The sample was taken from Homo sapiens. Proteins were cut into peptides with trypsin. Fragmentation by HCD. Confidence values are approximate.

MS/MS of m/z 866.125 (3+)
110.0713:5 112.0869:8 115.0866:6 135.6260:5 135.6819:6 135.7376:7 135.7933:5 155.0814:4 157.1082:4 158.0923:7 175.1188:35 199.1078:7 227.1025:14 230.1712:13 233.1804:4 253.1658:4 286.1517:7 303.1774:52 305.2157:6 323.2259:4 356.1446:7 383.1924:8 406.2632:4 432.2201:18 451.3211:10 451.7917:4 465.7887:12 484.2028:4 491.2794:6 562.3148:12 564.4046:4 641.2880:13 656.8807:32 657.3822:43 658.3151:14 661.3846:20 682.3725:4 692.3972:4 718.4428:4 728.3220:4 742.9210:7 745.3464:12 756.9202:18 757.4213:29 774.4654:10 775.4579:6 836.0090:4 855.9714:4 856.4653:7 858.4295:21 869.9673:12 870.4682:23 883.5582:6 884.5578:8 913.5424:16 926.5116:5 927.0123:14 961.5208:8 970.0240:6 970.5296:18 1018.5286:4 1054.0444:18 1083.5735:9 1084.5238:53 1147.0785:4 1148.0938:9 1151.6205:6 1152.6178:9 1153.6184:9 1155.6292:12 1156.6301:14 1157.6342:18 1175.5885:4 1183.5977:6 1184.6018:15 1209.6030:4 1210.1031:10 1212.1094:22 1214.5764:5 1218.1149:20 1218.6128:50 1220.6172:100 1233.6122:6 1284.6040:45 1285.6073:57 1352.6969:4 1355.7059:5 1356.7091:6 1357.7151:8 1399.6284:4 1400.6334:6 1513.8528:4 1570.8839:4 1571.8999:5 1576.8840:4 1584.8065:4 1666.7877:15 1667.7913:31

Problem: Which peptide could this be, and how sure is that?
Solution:
  [TMTpro]-GEAVLRPGLDAEPELSPEEQR | 99%

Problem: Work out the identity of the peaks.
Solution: 112.09 -> imm(R-NH3), 157.11 -> y1-H2O, 158.09 -> y1-NH3, 175.12 -> y1, 286.15 -> y2-NH3, 303.18 -> y2, 305.22 -> tag ion, 356.14 -> internal EPE, 383.19 -> internal PGLD, 432.22 -> y3, 465.79 -> b6++, 484.20 -> internal PEEQ, 491.28 -> b2, 562.31 -> b3, 641.29 -> y5-NH3, 656.88 -> b10++, 657.38 -> b10++ isotope, 658.32 -> y5, 661.38 -> b4, 692.40 -> b11++, 728.32 -> y6-NH3, 745.35 -> y6, 756.92 -> b12++, 757.42 -> b12++ isotope, 774.47 -> b5, 858.43 -> y7, 869.97 -> b14++, 870.47 -> b14++ isotope, 913.54 -> b6-NH3, 926.51 -> b15++, 961.52 -> b16-NH3++, 970.02 -> b16++, 1084.52 -> y9, 1284.60 -> y11, 1285.61 -> y11 isotope, 1399.63 -> y12, 1400.63 -> y12 isotope, 1666.79 -> y15

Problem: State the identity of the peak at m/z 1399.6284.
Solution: m/z 1399.6284 is due to y12, that is, the last 12 residues (DAEPELSPEEQR), charge 1+.

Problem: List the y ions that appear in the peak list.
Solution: y1, y2, y3, y5, y6, y7, y9, y11, y12 and y15.

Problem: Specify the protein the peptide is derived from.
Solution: Protein cholesin (CHLSN, Q9BRJ6), residues 44 to 64.

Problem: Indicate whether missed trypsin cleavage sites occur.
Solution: It has none.